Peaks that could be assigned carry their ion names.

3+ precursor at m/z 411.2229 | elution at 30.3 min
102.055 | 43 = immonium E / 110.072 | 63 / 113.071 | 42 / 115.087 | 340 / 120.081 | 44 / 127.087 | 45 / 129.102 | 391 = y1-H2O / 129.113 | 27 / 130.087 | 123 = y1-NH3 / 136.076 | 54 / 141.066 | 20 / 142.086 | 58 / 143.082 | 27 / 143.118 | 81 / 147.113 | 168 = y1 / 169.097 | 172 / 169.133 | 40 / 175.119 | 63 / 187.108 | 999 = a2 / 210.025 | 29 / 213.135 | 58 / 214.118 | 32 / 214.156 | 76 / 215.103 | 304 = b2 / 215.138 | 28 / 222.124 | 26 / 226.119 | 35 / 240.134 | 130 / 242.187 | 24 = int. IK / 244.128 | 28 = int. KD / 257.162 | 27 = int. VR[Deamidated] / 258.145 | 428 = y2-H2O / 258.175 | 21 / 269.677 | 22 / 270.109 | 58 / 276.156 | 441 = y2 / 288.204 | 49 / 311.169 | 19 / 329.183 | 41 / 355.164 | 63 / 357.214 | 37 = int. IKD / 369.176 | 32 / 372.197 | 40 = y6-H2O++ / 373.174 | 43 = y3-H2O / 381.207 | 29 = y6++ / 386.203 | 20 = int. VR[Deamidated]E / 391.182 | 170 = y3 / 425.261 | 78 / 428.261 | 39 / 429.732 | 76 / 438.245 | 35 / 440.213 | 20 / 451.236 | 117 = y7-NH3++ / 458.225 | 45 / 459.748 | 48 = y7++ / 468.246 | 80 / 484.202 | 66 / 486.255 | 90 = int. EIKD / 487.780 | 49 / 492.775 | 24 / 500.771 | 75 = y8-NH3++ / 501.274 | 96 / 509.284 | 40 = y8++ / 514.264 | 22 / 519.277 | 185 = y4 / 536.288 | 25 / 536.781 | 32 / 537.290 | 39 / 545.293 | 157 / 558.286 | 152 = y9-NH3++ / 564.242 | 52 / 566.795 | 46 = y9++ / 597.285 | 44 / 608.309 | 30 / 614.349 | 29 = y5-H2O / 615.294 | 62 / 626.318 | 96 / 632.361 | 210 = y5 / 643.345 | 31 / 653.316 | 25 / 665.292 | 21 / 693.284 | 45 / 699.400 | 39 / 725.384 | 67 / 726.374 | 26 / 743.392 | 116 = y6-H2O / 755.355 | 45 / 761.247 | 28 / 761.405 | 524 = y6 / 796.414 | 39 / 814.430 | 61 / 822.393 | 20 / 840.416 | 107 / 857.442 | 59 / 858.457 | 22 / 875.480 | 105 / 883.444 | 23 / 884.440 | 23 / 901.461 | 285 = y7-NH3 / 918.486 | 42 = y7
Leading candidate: VDVR[Deamidated]EIKDEK (90%)
Mods: citrullination on R4
Calculated monoisotopic mass: 1230.6456 Da
Precursor mass error: +1.0 ppm
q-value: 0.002
Neutral mass: 1230.647 Da

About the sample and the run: Cleaved with trypsin. Acquisition details: instrument Q Exactive, fragmentation HCD.